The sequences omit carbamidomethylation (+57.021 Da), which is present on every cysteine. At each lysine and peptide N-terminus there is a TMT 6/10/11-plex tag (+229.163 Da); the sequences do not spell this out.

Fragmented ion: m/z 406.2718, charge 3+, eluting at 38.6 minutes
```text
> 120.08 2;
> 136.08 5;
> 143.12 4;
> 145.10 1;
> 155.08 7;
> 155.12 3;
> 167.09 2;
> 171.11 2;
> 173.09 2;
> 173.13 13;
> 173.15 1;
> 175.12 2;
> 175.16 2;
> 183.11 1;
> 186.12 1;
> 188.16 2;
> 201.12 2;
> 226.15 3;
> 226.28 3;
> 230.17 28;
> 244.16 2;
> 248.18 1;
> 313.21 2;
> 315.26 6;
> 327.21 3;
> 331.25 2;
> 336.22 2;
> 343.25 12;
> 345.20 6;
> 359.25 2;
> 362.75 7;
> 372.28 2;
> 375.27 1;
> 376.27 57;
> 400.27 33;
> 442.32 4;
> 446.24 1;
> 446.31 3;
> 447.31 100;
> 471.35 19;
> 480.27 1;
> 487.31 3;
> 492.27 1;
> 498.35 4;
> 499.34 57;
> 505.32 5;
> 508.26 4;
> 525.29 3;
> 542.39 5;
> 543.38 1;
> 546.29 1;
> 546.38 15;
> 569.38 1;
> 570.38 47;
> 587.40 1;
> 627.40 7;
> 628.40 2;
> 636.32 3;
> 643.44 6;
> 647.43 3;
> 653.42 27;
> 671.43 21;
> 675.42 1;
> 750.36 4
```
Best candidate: LGVATVAK
ID confidence: 99%
Modifications: only the fixed ones
Precursor mass error: -1.7 ppm
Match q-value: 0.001
Source protein: Paxillin (PXN, P49023)
Position in protein: 348-355
Measured neutral mass: 1215.794 Da
Marked peaks:
```text
> 120.08 2 = unassigned;
> 136.08 5 = unassigned;
> 143.12 4 = int(VA-CO);
> 145.10 1 = int(AT-CO);
> 155.08 7 = int(AT-H2O);
> 155.12 3 = unassigned;
> 167.09 2 = unassigned;
> 171.11 2 = int(VA);
> 173.09 2 = int(AT);
> 173.13 13 = int(TV-CO);
> 173.15 1 = unassigned;
> 175.12 2 = unassigned;
> 175.16 2 = unassigned;
> 183.11 1 = int(TV-H2O);
> 186.12 1 = unassigned;
> 188.16 2 = unassigned;
> 201.12 2 = int(TV);
> 226.15 3 = unassigned;
> 226.28 3 = unassigned;
> 230.17 28 = intact tag;
> 244.16 2 = unassigned;
> 248.18 1 = unassigned;
> 313.21 2 = unassigned;
> 315.26 6 = a1;
> 327.21 3 = unassigned;
> 331.25 2 = unassigned;
> 336.22 2 = unassigned;
> 343.25 12 = b1;
> 345.20 6 = unassigned;
> 359.25 2 = y1-NH3;
> 362.75 7 = unassigned;
> 372.28 2 = a2;
> 375.27 1 = unassigned;
> 376.27 57 = y1;
> 400.27 33 = b2;
> 442.32 4 = unassigned;
> 446.24 1 = unassigned;
> 446.31 3 = unassigned;
> 447.31 100 = y2;
> 471.35 19 = a3;
> 480.27 1 = unassigned;
> 487.31 3 = unassigned;
> 492.27 1 = unassigned;
> 498.35 4 = unassigned;
> 499.34 57 = b3;
> 505.32 5 = unassigned;
> 508.26 4 = unassigned;
> 525.29 3 = unassigned;
> 542.39 5 = a4;
> 543.38 1 = unassigned;
> 546.29 1 = unassigned;
> 546.38 15 = y3;
> 569.38 1 = unassigned;
> 570.38 47 = b4;
> 587.40 1 = unassigned;
> 627.40 7 = unassigned;
> 628.40 2 = unassigned;
> 636.32 3 = unassigned;
> 643.44 6 = a5;
> 647.43 3 = y4;
> 653.42 27 = b5-H2O;
> 671.43 21 = b5;
> 675.42 1 = unassigned;
> 750.36 4 = unassigned
```

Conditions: Sample origin: Homo sapiens. The sample: strain: SaOS-2; material: osteosarcoma cells; tmt mix: MST4 overexpression and empty vector control, three replicates each. The protease here was trypsin. Instrument: Orbitrap Fusion (fragmentation by HCD).